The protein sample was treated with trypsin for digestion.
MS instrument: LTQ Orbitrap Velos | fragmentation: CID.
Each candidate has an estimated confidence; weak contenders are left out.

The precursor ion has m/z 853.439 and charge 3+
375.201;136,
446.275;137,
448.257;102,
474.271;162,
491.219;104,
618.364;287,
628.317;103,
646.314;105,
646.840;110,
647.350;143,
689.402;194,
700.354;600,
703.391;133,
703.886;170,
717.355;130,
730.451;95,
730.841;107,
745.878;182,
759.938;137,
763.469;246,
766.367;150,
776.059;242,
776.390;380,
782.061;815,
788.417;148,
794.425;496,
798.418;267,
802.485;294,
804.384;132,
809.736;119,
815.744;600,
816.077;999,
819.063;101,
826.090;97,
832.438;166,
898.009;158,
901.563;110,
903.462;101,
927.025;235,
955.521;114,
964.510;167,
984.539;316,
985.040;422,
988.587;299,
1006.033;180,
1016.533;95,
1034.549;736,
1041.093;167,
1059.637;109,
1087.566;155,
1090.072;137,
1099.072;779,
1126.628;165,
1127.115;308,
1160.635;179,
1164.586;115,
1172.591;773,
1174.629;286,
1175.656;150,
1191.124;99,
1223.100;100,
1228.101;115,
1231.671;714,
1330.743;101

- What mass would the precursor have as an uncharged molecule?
  That works out to 2557.295 Da: (m/z − 1.00728) × 3.

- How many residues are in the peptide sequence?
  Length: 22 residues.

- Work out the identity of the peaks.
  763.469 y7 | 646.840 y11++ | 703.391 y12++ +L | 759.938 y13++ +I | 898.009 y15++ +YL | 955.521 y16++ +D | 1006.033 y17++ +T | 1034.549 y18++ +G | 1099.072 y19++ +E | 1172.591 y20++ +M[Oxidation] | 782.061 y20+++ | 1223.100 y21++ +T | 815.744 y21+++ | 491.219 b4 | 776.390 b13++ | 1090.072 y19-H2O++ | 703.886 y12++ isotope | 816.077 y21+++ isotope

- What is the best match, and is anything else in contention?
  ITM[Oxidation]EGTDYLILREEDILGVFSK
Estimated confidence: secure, 99%
Alternatives: none